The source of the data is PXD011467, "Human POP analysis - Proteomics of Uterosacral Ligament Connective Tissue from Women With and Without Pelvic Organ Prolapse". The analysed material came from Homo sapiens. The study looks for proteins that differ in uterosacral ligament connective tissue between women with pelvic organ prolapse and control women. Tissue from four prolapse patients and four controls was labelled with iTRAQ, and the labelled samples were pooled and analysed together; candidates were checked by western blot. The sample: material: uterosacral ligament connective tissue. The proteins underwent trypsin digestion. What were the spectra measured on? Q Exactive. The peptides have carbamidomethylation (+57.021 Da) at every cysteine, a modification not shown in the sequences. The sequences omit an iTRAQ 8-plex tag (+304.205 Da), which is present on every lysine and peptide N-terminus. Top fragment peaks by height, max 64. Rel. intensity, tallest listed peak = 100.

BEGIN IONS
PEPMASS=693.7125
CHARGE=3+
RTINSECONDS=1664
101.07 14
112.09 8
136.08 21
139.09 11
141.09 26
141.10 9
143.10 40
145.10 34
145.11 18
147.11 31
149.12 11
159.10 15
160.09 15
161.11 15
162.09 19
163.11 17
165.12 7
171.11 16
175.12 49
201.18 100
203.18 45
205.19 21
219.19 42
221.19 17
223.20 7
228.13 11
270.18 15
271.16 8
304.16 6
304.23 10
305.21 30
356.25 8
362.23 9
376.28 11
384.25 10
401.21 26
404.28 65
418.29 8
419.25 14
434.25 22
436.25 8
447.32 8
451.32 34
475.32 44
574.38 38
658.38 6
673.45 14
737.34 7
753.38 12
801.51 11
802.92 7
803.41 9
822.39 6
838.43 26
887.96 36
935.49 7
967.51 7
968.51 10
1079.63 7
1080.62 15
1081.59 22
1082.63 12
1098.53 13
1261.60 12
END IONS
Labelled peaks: 175.12 [y1], 304.16 [y2], 401.21 [y3], 753.38 [y13^2], 802.92 [y14^2], 838.43 [y15^2], 404.28 [b1], 475.32 [b2], 574.38 [b3], 673.45 [b4], 801.51 [b5], 1098.53 [y10-NH3], 1261.60 [y11-NH3], 376.28 [a1], 447.32 [a2], 270.18 [internal-AVV], 101.07 [immonium Q], 112.09 [immonium R-NH3], 136.08 [immonium Y], 803.41 [y14^2 iso1]
Leading candidate: VAVVQYSGTGQQRPER
Probability: 0.99
Chemical formula: C82[13C]7H147N28[15N]O28 | Precursor error: -0.9 ppm | Matched intensity: 33% | Backbone bonds with an ion: 8 of 15 | Protein: Collagen alpha-1(VI) chain (COL6A1, P12109) | Location: 873-888 | Protein's organism: Homo sapiens | Neutral mass: 2078.116 Da | Stretches of unproven order: Y6-R13